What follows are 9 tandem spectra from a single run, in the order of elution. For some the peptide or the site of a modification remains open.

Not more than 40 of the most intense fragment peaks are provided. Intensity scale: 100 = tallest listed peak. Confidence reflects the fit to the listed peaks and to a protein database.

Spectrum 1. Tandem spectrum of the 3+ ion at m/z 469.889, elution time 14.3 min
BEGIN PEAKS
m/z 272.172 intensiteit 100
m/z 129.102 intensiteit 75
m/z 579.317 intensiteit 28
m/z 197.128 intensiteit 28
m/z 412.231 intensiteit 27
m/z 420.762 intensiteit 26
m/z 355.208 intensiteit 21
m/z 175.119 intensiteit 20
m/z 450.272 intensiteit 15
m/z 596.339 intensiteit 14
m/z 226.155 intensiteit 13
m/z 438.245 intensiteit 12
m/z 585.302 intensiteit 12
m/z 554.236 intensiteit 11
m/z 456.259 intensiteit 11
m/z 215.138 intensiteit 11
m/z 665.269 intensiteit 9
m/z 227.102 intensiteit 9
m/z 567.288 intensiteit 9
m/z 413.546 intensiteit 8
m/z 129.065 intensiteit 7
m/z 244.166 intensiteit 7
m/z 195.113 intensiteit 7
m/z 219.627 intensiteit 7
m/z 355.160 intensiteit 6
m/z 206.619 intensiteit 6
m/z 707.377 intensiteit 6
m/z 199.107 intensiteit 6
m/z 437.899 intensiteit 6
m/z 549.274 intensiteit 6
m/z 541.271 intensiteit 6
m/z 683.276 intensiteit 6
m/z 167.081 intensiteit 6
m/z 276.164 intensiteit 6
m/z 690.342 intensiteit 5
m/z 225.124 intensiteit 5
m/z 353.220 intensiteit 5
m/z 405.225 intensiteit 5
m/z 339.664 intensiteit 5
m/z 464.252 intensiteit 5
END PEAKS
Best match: ELKPEQETT(ph)PR 95%
Modifications: phosphorylation on T9
Monoisotopic mass: 1406.6443 Da
Observed mass: 1406.645 Da
Marked peaks: [(175.119, "y1"), (272.172, "y2"), (554.236, "y4"), (683.276, "y5"), (355.208, "y3-98"), (456.259, "y4-98"), (585.302, "y5-98"), (665.269, "y5-18"), (225.124, "b2-18"), (353.220, "b3-18"), (450.272, "b4-18"), (579.317, "b5-18"), (707.377, "b6-18"), (215.138, "a2"), (199.107, "internal PE-28"), (226.155, "internal KP"), (227.102, "internal PE"), (355.160, "internal PEQ")]

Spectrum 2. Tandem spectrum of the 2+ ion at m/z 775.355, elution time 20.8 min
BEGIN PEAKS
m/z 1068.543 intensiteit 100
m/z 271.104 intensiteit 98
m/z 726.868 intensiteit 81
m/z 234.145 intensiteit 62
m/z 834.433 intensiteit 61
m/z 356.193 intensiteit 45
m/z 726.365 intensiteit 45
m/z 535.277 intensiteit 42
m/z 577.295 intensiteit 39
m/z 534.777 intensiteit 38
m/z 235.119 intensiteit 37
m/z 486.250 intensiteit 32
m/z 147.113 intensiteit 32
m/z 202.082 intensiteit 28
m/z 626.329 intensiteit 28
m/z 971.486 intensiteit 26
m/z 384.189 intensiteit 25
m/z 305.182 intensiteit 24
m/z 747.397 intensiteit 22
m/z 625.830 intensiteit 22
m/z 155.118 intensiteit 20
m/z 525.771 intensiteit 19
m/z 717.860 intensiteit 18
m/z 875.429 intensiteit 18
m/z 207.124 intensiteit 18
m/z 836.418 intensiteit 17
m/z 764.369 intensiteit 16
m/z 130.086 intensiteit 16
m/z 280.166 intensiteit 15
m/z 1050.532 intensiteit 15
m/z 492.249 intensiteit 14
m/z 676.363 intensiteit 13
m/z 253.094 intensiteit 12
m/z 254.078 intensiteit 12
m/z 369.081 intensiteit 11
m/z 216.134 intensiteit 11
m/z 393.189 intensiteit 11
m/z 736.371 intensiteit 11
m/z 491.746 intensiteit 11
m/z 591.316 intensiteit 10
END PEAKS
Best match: SNS(ph)LPHSAVSNAASK 99%
Modifications: phosphorylation on S3
Monoisotopic mass: 1548.6934 Da
Observed mass: 1548.695 Da
Marked peaks: [(147.113, "y1"), (234.145, "y2"), (305.182, "y3"), (577.295, "y6"), (676.363, "y7"), (747.397, "y8"), (834.433, "y9"), (971.486, "y10"), (486.250, "y10(2+)"), (1068.543, "y11"), (534.777, "y11(2+)"), (591.316, "y12(2+)"), (202.082, "b2"), (369.081, "b3"), (130.086, "y1-17"), (216.134, "y2-18"), (1050.532, "y11-18"), (525.771, "y11-18(2+)"), (625.830, "y13-98(2+)"), (271.104, "b3-98"), (384.189, "b4-98"), (726.365, "precursor-98(2+)"), (207.124, "internal PH-28"), (235.119, "internal PH"), (393.189, "internal PHSA"), (535.277, "y11(2+) isotope"), (626.329, "y13-98(2+) isotope")]

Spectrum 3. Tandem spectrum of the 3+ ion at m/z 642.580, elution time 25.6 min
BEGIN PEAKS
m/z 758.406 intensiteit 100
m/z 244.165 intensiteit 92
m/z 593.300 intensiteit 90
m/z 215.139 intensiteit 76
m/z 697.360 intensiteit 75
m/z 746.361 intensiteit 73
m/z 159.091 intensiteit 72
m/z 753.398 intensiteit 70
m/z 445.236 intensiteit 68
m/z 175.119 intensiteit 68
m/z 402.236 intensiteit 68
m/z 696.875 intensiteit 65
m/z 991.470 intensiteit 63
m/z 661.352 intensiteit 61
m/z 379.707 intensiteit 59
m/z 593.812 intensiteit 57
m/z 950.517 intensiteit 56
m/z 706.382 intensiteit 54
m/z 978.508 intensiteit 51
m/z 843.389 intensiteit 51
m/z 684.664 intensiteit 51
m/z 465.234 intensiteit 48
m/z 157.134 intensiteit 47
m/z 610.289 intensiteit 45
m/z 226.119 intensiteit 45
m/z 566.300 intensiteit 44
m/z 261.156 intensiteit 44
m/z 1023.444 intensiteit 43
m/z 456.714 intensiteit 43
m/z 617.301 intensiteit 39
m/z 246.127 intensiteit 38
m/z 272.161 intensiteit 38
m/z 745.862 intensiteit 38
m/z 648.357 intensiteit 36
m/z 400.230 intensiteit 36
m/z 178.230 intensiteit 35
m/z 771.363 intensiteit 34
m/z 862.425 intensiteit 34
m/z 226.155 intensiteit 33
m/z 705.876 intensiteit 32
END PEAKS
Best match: T(ph)QSS(ph)SC(cam)EDLPSTTQPK 15%; alternatively T(ph)QSSS(ph)C(cam)EDLPSTTQPK 15%; alternatively T(ph)QS(ph)SSC(cam)EDLPSTTQPK 15%
The peaks do not settle the modification site.
Observed mass: 1924.718 Da
Marked peaks under the best match: [(244.165, "y2"), (661.352, "y6"), (758.406, "y7"), (379.707, "y7(2+)"), (226.155, "y2-18")]

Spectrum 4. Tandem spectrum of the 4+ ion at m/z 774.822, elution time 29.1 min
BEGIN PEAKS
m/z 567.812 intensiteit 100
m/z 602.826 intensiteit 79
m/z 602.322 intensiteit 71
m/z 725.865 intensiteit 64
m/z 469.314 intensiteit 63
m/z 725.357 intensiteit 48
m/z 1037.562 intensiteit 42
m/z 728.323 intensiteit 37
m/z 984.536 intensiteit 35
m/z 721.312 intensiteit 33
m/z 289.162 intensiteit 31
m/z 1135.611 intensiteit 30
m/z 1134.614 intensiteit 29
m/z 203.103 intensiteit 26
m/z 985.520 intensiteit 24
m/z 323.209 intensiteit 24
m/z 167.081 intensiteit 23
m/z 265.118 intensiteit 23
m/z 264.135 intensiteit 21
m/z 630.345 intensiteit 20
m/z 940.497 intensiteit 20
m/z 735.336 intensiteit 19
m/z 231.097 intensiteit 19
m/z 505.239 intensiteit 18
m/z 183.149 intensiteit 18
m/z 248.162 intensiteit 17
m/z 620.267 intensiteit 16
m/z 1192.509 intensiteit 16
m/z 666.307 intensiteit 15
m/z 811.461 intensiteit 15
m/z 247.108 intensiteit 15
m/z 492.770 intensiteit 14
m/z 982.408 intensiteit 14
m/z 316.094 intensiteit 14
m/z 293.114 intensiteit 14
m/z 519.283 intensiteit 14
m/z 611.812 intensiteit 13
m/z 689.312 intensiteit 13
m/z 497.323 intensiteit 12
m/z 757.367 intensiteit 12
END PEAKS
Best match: EYVS(ph)NDATQSDDEEKLQSQQTDTDGGR 20%; alternatively EYVSNDATQS(ph)DDEEKLQSQQTDTDGGR 15%; alternatively EYVSNDATQSDDEEKLQS(ph)QQTDTDGGR 10%; alternatively EYVSNDAT(ph)QSDDEEKLQSQQTDTDGGR 10%
The peaks do not settle the modification site.
Observed mass: 3095.259 Da
Marked peaks under the best match: [(289.162, "y3"), (505.239, "y5"), (620.267, "y6"), (721.312, "y7"), (1192.509, "y11"), (293.114, "b2"), (265.118, "a2")]

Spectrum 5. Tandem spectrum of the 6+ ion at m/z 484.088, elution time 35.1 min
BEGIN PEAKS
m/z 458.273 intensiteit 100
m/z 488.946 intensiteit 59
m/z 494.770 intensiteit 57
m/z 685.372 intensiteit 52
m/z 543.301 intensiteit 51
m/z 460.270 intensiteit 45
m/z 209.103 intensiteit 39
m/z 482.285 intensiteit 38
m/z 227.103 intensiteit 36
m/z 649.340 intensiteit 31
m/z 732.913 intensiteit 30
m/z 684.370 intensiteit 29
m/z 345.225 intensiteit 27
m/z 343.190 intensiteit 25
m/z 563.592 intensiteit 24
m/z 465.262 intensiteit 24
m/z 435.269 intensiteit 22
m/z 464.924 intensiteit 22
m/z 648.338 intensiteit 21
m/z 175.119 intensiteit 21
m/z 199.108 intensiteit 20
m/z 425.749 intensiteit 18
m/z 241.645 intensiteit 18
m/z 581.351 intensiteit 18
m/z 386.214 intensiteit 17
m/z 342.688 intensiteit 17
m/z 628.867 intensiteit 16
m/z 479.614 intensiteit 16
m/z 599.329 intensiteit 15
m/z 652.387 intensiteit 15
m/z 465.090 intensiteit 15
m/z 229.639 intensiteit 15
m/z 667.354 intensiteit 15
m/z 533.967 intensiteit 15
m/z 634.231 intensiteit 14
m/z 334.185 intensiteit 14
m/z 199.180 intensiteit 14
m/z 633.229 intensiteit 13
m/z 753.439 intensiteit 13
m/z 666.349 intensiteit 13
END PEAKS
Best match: AHSAQIAKPIRPGHY(ph)PASSPTAVHAVR 75%; alternatively AHSAQIAKPIRPGHYPASS(ph)PTAVHAVR 10%
The peaks do not settle the modification site.
Observed mass: 2898.484 Da
Marked peaks under the best match: [(175.119, "y1"), (345.225, "y3"), (482.285, "y4"), (241.645, "y4(2+)"), (581.351, "y5"), (652.387, "y6"), (753.439, "y7"), (425.749, "y8(2+)"), (209.103, "b2"), (732.913, "b14(2+)"), (488.946, "b14(3+)"), (465.262, "y4-17")]

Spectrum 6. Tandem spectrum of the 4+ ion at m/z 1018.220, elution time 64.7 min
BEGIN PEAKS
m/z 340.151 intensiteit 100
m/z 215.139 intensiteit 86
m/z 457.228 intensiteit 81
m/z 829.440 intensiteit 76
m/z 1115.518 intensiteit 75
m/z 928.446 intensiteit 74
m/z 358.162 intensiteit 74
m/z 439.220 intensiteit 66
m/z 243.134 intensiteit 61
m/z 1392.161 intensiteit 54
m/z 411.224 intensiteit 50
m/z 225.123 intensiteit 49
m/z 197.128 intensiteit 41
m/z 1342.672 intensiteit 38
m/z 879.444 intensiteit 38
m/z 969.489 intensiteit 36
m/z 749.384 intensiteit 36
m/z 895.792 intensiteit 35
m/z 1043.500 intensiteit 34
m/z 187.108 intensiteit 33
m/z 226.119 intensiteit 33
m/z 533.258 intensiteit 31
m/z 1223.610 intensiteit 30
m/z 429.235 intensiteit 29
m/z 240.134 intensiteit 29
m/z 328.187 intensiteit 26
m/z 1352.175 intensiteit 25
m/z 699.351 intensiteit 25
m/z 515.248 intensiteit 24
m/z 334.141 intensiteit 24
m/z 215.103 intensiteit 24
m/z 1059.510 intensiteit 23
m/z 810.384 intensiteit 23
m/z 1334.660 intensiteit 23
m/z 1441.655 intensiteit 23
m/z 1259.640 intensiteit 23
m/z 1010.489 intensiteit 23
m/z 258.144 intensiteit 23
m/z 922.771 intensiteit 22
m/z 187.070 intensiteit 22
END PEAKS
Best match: EIDVLEFGESAPAASKENSAAPS(ph)PGRPQSAS(ph)PAKEEQK 45%
Observed mass: 4068.851 Da
Marked peaks: [(533.258, "y4"), (829.440, "y7"), (243.134, "b2"), (358.162, "b3"), (457.228, "b4"), (699.351, "b6"), (258.144, "y2-17"), (515.248, "y4-18"), (969.489, "y9-98"), (928.446, "y17-98(2+)"), (225.123, "b2-18"), (340.151, "b3-18"), (439.220, "b4-18"), (215.139, "a2"), (429.235, "a4"), (187.070, "internal GE"), (187.108, "internal DV-28"), (215.103, "internal DV"), (226.119, "internal PQ"), (240.134, "internal APA"), (328.187, "internal IDV"), (334.141, "internal EFG")]

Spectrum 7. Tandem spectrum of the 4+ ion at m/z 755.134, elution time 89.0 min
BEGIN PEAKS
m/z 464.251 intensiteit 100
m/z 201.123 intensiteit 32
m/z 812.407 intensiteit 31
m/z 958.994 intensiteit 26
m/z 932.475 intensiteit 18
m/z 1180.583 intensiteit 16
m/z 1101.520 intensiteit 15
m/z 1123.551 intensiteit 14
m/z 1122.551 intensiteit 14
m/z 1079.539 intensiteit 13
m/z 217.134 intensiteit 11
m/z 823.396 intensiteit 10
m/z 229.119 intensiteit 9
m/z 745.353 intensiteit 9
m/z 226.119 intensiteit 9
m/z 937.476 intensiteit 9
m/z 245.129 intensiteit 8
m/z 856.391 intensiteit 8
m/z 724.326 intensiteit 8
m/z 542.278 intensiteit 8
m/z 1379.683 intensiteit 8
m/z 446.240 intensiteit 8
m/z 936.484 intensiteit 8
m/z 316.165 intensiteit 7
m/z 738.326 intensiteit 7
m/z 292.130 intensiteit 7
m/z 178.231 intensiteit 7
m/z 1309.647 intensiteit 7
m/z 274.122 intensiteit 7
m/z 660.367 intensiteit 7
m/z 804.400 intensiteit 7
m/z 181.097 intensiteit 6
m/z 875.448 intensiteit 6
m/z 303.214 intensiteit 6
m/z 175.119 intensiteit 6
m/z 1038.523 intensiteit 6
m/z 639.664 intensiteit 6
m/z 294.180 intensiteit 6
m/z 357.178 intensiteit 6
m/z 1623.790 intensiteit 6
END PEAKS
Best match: DLQGMEGEKLPPVPFAQTFGTNLEDRK 90%
Modifications: none
Monoisotopic mass: 3016.4964 Da
Observed mass: 3016.507 Da
Marked peaks: [(303.214, "y2"), (660.367, "y5"), (875.448, "y7"), (932.475, "y8"), (1079.539, "y9"), (1180.583, "y10"), (1379.683, "y12"), (1623.790, "y14"), (812.407, "y14(2+)"), (958.994, "y17(2+)"), (639.664, "y17(3+)"), (229.119, "b2"), (357.178, "b3"), (1101.520, "b10"), (1122.551, "b21(2+)"), (201.123, "a2"), (217.134, "internal PF-28"), (245.129, "internal PF"), (294.180, "internal PPV"), (316.165, "internal PFA")]

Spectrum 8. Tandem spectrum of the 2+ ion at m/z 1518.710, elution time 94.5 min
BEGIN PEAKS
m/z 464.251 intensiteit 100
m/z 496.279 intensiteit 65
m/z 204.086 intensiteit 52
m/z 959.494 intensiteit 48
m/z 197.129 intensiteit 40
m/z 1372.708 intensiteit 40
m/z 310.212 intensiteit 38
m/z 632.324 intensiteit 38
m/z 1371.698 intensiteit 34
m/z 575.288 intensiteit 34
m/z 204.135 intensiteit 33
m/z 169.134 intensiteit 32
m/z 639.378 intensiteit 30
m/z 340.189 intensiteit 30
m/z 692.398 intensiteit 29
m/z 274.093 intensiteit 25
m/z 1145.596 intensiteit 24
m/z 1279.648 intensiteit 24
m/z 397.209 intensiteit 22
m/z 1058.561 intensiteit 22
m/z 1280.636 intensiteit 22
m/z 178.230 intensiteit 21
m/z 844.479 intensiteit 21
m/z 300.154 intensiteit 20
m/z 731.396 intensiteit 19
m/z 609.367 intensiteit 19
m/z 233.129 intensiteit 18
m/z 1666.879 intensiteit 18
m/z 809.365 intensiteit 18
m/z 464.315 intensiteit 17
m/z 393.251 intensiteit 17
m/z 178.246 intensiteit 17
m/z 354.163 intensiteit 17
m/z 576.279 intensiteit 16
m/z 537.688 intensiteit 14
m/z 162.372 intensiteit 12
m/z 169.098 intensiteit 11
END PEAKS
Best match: ADLPVITIDPAS(ph)PQS(ph)PESVDLVNEELK 85%; alternatively ADLPVIT(ph)IDPASPQS(ph)PESVDLVNEELK 5%
The peaks do not settle the modification site.
Modifications: phosphorylation on S12 and phosphorylation on S15
Monoisotopic mass: 3035.4029 Da
Observed mass: 3035.405 Da
Marked peaks under the best match: [(632.324, "y5"), (731.396, "y6"), (844.479, "y7"), (959.494, "y8"), (1058.561, "y9"), (1145.596, "y10"), (1371.698, "y12"), (300.154, "b3"), (397.209, "b4"), (496.279, "b5"), (609.367, "b6"), (692.398, "b7-18"), (310.212, "internal LPV"), (1372.708, "y12 isotope")]

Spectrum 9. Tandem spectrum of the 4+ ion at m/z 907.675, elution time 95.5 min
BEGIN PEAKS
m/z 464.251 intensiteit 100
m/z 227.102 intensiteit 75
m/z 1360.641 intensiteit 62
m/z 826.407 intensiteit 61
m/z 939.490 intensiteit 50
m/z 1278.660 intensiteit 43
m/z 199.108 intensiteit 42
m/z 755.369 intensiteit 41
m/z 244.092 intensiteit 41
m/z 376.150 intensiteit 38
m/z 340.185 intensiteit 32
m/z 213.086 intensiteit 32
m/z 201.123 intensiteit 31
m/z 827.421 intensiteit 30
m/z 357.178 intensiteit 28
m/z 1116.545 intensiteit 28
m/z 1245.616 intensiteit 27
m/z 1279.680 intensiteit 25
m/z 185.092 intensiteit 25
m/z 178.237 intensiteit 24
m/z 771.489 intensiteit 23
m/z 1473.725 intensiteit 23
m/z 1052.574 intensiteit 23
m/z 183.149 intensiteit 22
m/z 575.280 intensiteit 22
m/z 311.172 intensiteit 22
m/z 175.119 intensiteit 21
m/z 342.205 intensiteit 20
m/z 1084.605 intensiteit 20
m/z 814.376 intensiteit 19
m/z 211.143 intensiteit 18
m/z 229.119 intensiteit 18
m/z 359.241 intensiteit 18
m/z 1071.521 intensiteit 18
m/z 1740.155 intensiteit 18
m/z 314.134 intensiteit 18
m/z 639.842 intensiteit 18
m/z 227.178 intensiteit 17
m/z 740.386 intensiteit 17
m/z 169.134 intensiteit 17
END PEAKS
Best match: ENIWDGVTTKTFC(cam)GT(ph)PDYIAPEIIAYQPYGK 45%; alternatively ENIWDGVTTKTFC(cam)GTPDY(ph)IAPEIIAYQPYGK 30%; alternatively ENIWDGVTTKT(ph)FC(cam)GTPDYIAPEIIAYQPYGK 5%
The peaks do not settle the modification site.
Observed mass: 3626.671 Da
Marked peaks under the best match: [(464.251, "y4"), (755.369, "y6"), (826.407, "y7"), (939.490, "y8"), (1052.574, "y9"), (1278.660, "y11"), (639.842, "y11(2+)"), (244.092, "b2"), (357.178, "b3"), (814.376, "b7"), (1245.616, "b11"), (575.280, "y5-17"), (340.185, "internal PEI"), (376.150, "internal PDY")]

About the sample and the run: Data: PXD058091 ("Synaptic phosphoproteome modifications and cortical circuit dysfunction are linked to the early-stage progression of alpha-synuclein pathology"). The sample was obtained from Mus musculus. The sample: strain: C57; material: sensorimotor cortex homogenate; treatment: monomeric alpha-synuclein (control); time: 3 months post-injection; extract: phosphopeptide enrichment (PolyMAC). Protease used: trypsin. Instrument used: Orbitrap Fusion Lumos. Fragmentation used: HCD.